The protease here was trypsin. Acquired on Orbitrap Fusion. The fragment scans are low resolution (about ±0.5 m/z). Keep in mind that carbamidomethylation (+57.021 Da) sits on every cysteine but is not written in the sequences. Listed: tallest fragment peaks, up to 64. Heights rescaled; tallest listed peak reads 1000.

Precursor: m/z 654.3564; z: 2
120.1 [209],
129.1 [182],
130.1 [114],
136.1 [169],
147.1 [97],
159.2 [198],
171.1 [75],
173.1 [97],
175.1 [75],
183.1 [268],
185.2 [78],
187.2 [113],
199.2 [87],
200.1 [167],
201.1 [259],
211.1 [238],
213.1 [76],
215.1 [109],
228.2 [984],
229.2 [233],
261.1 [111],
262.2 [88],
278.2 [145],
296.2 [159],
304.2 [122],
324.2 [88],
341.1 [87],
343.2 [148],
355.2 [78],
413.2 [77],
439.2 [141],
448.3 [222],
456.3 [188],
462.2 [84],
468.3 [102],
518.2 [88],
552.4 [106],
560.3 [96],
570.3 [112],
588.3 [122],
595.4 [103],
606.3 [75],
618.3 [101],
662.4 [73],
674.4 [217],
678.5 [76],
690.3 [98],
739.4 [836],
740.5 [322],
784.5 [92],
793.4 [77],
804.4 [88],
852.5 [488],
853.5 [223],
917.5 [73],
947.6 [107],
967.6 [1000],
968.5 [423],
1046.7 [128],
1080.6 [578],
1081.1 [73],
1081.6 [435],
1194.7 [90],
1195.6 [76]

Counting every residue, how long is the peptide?
It contains 12 residues.

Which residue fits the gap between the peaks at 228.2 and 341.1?
With a residue mass of 113.1, leucine or isoleucine (L/I) matches the gap of 112.9.

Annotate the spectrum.
y1 147.1
y2 278.2
y4 448.3
y5 595.4
y7 739.4
y8 852.5
y9 967.6
y10 1080.6
y11 1194.7
b2 228.2
b3 341.1
b4 456.3
b9 917.5
y1-H2O 129.1
y2-NH3 261.1
b2-NH3 211.1
b3-NH3 324.2
b4-NH3 439.2
b5-NH3 552.4
a2 200.1
immonium F 120.1
y7 M+1 740.5
y8 M+1 853.5
y9 M+1 968.5
y11 M+1 1195.6

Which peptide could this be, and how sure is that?
LNIDLSGFGLMK
Assignment confidence: secure

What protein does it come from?
A-type ATP synthase subunit I (Nmar_1693, A9A2R2), residues 142 to 153.

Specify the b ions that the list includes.
b2, b3, b4 and b9.

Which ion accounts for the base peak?
The peak at m/z 967.6 is y9: the last 9 residues (DLSGFGLMK), charge 1+.

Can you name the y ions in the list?
y1, y2, y4, y5, y7, y8, y9, y10 and y11.